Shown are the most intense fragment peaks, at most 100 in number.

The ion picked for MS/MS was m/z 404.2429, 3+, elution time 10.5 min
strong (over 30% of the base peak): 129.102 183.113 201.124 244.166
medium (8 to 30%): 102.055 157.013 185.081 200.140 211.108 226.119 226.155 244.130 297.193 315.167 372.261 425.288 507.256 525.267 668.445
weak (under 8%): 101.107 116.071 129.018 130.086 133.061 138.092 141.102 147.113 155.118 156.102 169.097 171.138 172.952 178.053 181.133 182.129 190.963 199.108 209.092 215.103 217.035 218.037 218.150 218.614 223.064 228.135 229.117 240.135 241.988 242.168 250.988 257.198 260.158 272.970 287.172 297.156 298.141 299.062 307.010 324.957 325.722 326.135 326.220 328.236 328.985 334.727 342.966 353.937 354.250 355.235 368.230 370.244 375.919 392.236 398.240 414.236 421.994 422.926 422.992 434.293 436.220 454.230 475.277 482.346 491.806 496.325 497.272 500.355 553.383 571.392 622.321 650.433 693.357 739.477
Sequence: EVDKAPAKKPK (high)
Elemental formula: C54H95N15O16
Precursor mass error: -1.0 ppm
Matched intensity: 57%
Cleavages seen: 9 of 10
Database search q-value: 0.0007
Stretches of unproven order: E1-V2
Peak annotations:
y1: 147.11
y2: 244.17
y3: 372.26
y4: 500.36
y5: 571.39
y6: 668.45
y6^2+: 334.73
y7: 739.48
y7^2+: 370.24
y8^2+: 434.29
y9^2+: 491.81
b2: 229.12
y1-H2O: 129.10
y1-NH3: 130.09
y2-H2O: 226.16
y3-H2O: 354.25
y3-NH3: 355.24
y4-H2O: 482.35
y4-NH3^2+: 242.17
b2-H2O: 211.11
b3-H2O: 326.14
b4-H2O: 454.23
b5-H2O: 525.27
b6-H2O: 622.32
b7-H2O: 693.36
b9-H2O^2+: 475.28
a1: 102.06
a2: 201.12
precursor-H2O^3+: 398.24
int APA: 240.14
int KAP: 297.19
int DKA: 315.17
int AKK: 328.24
int KAPA: 368.23
int VDKA: 414.24
int PAKK: 425.29
imm. K: 101.11

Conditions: Sample from Xenopus laevis. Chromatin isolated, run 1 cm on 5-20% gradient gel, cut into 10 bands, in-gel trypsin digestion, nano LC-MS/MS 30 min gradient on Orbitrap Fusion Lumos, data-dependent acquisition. The proteins had been digested by trypsin. MS instrument: Orbitrap Fusion Lumos.